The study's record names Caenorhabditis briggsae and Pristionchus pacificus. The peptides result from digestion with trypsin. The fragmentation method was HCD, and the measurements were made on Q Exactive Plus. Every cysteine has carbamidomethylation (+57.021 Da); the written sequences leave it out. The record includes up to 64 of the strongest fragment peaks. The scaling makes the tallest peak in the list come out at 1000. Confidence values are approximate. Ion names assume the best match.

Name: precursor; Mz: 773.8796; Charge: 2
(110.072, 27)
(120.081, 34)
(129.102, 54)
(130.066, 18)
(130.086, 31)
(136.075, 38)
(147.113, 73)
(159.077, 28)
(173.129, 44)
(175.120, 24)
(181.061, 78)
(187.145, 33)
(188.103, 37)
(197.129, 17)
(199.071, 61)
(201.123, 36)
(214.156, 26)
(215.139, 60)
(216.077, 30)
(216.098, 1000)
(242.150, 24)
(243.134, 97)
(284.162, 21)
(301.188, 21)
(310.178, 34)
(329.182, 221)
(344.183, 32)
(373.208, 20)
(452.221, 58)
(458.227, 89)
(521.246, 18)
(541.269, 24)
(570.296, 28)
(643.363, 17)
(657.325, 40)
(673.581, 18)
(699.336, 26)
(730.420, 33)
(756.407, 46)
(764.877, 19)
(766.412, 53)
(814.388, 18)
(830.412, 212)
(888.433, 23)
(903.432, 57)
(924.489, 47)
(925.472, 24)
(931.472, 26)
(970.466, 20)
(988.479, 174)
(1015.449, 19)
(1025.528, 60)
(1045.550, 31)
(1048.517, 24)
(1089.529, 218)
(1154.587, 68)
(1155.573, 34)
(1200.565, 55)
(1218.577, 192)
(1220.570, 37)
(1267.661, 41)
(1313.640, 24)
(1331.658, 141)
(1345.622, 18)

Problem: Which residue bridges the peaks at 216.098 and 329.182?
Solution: Spacing 113.084 -> leucine or isoleucine (L/I), residue mass 113.084.

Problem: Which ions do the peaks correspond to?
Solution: 147.113 (y1), 310.178 (y2), 570.296 (y4), 830.412 (y6), 988.479 (y8), 1089.529 (y9), 1218.577 (y10), 1331.658 (y11), 216.098 (b2), 329.182 (b3), 458.227 (b4), 814.388 (b8), 129.102 (y1-H2O), 130.086 (y1-NH3), 766.412 (y6-CH4SO), 924.489 (y8-CH4SO), 970.466 (y8-H2O), 1025.528 (y9-CH4SO), 1200.565 (y10-H2O), 1267.661 (y11-CH4SO), 1313.640 (y11-H2O), 657.325 (y11-H2O++), 199.071 (b2-NH3), 541.269 (b5-H2O), 699.336 (b7-H2O), 188.103 (a2), 301.188 (a3), 764.877 (parent-H2O++), 159.077 (int(TG)), 214.156 (int(QI-CO)), 215.139 (int(IE-CO)), 242.150 (int(QI)), 243.134 (int(IE)), 344.183 (int(IET)), 521.246 (int(PYM[Oxidation]L)), 136.075 (Imm-Y)

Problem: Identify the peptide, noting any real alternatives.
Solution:
* SQIETGTPYM[Oxidation]LYK	0.99

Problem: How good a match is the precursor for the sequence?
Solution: A theoretical m/z of 773.8765 puts the error at +4.0 ppm.

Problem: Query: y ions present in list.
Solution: y1, y2, y4, y6, y8, y9, y10 and y11.

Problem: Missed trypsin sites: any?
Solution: No.